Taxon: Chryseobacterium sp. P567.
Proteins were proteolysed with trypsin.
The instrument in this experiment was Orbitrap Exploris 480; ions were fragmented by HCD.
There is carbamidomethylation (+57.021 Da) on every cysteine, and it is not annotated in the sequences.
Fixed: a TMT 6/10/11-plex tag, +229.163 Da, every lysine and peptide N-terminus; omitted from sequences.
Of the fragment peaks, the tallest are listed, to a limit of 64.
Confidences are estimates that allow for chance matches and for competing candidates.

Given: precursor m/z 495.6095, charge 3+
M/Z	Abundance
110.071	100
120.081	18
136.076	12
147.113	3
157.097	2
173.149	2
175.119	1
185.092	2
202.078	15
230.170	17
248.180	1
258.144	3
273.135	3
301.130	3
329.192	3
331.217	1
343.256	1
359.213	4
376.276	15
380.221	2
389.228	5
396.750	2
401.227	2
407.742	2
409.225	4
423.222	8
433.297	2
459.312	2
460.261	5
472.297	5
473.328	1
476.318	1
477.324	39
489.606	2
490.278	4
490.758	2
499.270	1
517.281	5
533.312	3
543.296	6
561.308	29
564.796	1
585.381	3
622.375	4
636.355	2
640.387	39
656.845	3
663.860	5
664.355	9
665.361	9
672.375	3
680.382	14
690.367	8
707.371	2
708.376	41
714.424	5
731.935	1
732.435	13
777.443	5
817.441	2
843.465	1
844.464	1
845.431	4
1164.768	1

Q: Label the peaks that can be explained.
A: 376.276 = y1 +K, 477.324 = y2 +T, 640.387 = y3 +Y, 777.443 = y4 +H, 389.228 = y4²⁺, 359.213 = b1 +E, 460.261 = b2 +T, 561.308 = b3 +T, 708.376 = b4 +F, 845.431 = b5 +H, 423.222 = b5²⁺, 459.312 = y2-H2O, 622.375 = y3-H2O, 380.221 = y4-H2O²⁺, 543.296 = b3-H2O, 690.367 = b4-H2O, 331.217 = a1, 533.312 = a3, 680.382 = a4, 817.441 = a5, 489.606 = precursor-H2O³⁺, 273.135 = int HY-CO, 301.130 = int HY, 110.071 = imm(H), 120.081 = imm(F), 136.076 = imm(Y), 230.170 = intact tag

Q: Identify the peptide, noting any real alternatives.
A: ETTFHYTK
Confidence: 0.99
Alternative assignments: none in contention

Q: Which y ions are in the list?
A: y1, y2, y3 and y4.

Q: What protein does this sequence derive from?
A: TonB-dependent receptor (EU348_13120, A0A411DNY0, Chryseobacterium indologenes), residues 301 to 308.